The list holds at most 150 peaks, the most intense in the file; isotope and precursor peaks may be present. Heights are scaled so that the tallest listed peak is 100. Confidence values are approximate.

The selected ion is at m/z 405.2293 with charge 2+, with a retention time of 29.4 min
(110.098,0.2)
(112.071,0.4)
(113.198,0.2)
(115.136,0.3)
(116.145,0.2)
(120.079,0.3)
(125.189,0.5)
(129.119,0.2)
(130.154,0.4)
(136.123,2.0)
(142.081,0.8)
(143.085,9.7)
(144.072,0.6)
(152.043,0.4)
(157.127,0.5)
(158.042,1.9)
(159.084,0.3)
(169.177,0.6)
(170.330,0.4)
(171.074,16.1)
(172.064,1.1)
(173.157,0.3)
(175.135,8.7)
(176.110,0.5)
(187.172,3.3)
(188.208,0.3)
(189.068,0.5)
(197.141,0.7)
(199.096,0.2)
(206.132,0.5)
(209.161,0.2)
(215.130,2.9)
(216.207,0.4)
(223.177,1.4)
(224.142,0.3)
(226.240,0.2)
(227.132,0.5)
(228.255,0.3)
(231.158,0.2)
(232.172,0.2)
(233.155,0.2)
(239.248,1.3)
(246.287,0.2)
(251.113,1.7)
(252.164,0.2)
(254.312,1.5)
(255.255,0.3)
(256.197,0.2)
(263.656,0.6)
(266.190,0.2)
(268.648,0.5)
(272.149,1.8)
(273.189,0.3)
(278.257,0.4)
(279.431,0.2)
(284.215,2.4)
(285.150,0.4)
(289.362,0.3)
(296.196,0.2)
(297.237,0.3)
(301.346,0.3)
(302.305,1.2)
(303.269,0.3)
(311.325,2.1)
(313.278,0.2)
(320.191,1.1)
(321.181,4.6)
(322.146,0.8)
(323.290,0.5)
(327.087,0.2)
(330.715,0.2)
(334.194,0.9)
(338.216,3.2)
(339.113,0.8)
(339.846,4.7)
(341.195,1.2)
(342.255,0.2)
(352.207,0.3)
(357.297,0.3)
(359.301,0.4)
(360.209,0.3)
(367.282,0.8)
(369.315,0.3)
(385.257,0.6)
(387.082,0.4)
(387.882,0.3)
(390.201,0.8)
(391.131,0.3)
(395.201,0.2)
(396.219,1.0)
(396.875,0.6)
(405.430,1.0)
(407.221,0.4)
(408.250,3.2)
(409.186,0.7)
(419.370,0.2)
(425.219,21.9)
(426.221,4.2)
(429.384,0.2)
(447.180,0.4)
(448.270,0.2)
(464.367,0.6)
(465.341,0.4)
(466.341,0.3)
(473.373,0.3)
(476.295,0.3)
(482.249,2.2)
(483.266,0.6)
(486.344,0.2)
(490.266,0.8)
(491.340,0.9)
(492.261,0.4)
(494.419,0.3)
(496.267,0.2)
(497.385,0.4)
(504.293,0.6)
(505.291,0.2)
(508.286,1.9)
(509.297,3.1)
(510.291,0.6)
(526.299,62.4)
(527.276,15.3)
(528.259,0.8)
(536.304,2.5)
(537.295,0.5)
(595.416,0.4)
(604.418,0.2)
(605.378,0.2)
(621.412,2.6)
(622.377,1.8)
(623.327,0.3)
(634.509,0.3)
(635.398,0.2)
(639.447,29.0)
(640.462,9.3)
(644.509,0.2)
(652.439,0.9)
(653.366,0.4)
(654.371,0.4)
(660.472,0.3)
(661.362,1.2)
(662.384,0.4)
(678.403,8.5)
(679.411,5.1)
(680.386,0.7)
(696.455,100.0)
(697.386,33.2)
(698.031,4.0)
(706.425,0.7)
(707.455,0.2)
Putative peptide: LGLTSYR
Confidence: 60%
Could also be: other, 40%
Neutral mass: 808.444 Da
Assignments: y3 = 425.219, b3-H2O = 266.190, a3 = 256.197, p-H2O++ = 396.219, y3 isotope = 426.221

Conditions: Sample details: run type: standard. Dissociation method: HCD. The sample consists of synthetic peptides.